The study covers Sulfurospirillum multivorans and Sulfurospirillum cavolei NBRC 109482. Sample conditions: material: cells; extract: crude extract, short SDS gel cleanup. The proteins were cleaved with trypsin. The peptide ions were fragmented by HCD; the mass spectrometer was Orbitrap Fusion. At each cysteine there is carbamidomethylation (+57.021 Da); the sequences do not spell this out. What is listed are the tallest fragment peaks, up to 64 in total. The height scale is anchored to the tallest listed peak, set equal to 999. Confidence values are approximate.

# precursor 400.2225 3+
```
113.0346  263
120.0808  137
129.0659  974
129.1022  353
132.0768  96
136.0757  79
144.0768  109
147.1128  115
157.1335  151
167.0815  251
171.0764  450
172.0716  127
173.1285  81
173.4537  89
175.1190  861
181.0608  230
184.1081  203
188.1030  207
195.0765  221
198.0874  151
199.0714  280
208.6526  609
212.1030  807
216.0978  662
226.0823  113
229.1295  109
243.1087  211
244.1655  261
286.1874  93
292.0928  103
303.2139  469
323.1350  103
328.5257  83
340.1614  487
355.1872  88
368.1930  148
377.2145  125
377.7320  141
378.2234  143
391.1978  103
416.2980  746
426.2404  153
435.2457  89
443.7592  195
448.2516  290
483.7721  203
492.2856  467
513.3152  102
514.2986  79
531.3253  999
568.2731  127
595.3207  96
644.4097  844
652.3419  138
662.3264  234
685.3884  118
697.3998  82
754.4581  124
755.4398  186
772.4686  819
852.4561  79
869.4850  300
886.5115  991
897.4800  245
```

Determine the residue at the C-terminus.
R, arginine.

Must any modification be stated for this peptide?
The answer is no.

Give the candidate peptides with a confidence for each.
TNPNQIDIKR, 99%

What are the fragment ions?
175.12 y1 +R, 303.21 y2 +K, 416.30 y3 +I, 208.65 y3^2, 531.33 y4 +D, 644.41 y5 +I, 772.47 y6 +Q, 886.51 y7 +N, 443.76 y7^2, 492.29 y8^2 +P, 328.53 y8^3, 216.10 b2 +TN, 286.19 y2-17, 513.32 y4-18, 514.30 y4-17, 754.46 y6-18, 755.44 y6-17, 377.73 y6-18^2, 378.22 y6-17^2, 869.49 y7-17, 435.25 y7-17^2, 483.77 y8-17^2, 198.09 b2-18, 199.07 b2-17, 188.10 a2, 184.11 internal-NP-28, 212.10 internal-NP, 243.11 internal-NQ, 340.16 internal-PNQ, 568.27 internal-PNQID